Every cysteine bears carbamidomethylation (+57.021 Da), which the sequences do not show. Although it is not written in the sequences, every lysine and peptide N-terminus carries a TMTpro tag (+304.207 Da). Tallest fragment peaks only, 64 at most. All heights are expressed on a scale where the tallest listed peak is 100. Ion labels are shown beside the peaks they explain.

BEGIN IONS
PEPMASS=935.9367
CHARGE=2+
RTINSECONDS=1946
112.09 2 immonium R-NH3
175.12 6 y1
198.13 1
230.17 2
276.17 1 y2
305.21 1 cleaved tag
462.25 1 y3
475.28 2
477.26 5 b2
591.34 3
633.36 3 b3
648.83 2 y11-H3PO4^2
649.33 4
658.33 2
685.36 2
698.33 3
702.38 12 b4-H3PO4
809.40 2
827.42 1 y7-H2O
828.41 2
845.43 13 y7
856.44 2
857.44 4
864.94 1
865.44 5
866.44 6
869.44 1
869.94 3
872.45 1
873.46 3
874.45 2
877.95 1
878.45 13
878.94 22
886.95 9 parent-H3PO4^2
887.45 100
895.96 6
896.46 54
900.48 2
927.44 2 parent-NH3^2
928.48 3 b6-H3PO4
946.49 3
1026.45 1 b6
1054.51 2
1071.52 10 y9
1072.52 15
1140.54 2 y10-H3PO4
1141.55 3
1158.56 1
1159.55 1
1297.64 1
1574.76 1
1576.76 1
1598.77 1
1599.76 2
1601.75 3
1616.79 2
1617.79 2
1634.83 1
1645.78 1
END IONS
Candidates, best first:
1. GDRS[Phospho]PEPGQTWTR - very likely, 90%
Error: -5.7 ppm; Species: Homo sapiens

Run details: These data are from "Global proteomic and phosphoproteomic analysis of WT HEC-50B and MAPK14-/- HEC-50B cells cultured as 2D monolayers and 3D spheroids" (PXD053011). This sample is of Homo sapiens origin. The proteins underwent trypsin digestion. Peptides were fragmented with HCD and the spectra were recorded on Orbitrap Exploris 480.